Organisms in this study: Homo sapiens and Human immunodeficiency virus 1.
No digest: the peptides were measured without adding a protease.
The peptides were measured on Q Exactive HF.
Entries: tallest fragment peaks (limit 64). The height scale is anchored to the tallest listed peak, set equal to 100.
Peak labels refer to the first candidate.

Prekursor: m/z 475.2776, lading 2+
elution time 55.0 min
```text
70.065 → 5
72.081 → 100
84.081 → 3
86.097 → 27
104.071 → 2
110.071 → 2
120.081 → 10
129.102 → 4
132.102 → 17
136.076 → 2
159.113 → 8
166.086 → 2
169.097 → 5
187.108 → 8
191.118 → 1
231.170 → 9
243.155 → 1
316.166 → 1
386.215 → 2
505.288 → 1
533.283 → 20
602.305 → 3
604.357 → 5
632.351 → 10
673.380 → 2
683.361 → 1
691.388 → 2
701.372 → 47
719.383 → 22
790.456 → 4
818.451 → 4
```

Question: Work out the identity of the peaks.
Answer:
y1	132.10
y2	231.17
b4	386.22
b5	533.28
b6	632.35
b7	719.38
b8	818.45
b7-H2O	701.37
a5	505.29
a6	604.36
a7	691.39
a8	790.46
internal VS-CO	159.11
internal VS-H2O	169.10
internal VS	187.11
immonium V	72.08
immonium L/I	86.10
immonium F	120.08

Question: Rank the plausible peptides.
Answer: RAASFVSVL - 0.99